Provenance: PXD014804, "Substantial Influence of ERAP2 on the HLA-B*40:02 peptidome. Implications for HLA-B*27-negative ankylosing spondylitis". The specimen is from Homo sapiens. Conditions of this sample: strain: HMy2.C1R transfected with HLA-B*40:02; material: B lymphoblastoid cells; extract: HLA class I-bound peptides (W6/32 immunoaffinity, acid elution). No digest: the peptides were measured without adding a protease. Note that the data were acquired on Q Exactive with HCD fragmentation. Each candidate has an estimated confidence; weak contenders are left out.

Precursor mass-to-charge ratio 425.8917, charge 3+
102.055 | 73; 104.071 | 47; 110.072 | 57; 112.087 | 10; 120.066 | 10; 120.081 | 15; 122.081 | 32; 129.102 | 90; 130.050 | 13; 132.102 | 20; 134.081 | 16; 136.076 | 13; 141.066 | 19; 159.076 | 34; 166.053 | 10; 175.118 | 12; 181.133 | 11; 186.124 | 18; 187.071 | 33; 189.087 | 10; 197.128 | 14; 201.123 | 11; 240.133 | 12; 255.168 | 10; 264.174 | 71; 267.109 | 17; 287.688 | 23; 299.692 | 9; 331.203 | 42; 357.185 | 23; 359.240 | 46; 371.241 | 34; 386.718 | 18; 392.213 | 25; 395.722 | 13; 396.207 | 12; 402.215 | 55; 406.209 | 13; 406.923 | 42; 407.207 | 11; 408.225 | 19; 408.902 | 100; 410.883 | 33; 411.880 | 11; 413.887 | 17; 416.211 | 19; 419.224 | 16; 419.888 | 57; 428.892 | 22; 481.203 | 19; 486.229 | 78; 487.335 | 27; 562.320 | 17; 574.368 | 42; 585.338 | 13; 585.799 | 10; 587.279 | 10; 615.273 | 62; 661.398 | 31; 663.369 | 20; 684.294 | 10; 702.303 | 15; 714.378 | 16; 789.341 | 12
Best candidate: REAEESSKIRA
Estimated probability: 0.99
Mods: none
Chemical formula: C51H90N18O20
Calculated mass: 1274.6579 Da
Matched intensity: 35%
Bonds covered: 6 of 10
Source protein: Signal recognition particle receptor subunit alpha (SRPRA, P08240)
Residues: 122-132
Species: Homo sapiens
Measured neutral mass: 1274.653 Da
Residues whose order the peaks leave open: R1-A3, I9-A11
Ions assigned: 486.229 = b4 | 102.055 = imm E | 615.273 = b5 | 419.888 = parent-H2O+++ | 359.240 = y3 | 574.368 = y5 | 331.203 = y6++ | 661.398 = y6 | 487.335 = y4 | 357.185 = b3 | 287.688 = y5++ | 386.718 = y7-H2O++ | 702.303 = b6 | 395.722 = y7++ | 789.341 = b7 | 587.279 = a5 | 112.087 = imm R-NH3 | 684.294 = b6-H2O